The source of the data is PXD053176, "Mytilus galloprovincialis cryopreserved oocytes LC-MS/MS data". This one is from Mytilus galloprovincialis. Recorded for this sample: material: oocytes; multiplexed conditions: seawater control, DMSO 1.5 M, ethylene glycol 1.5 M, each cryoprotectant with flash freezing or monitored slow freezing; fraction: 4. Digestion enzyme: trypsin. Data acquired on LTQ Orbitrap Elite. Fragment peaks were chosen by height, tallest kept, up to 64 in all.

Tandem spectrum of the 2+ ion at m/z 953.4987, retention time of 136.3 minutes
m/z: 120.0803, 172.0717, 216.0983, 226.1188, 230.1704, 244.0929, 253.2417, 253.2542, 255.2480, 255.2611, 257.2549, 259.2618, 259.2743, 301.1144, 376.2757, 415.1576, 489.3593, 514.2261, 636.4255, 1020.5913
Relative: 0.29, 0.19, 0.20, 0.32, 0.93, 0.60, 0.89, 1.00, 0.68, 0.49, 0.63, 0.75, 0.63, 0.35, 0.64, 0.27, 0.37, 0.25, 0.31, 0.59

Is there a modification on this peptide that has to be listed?
Yes. To report: a TMT 6/10/11-plex tag on K15.

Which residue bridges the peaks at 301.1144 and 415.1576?
The separation is 114.0432, consistent with asparagine (N) at residue mass 114.0429.

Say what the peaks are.
376.2757: y1 +K[TMT6plex]; 489.3593: y2 +L; 636.4255: y3 +F; 1020.5913: y7; 244.0929: b2 +NE; 301.1144: b3 +G; 415.1576: b4 +N; 514.2261: b5 +V; 216.0983: a2; 120.0803: imm. F; 230.1704: tag ion

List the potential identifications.
NEGNVFPQPDATFLK[TMT6plex]
Match probability: 99%

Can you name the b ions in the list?
b2, b3, b4 and b5.

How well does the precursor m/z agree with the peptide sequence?
A theoretical m/z of 953.4990 puts the error at -0.4 ppm.

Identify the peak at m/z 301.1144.
Ion: b3. m/z: 301.1144. Corresponds to the first 3 residues (NEG), charge 1+.

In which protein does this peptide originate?
FACT complex subunit (MGAL_10B088394, A0A8B6CNF8), residues 578 to 592.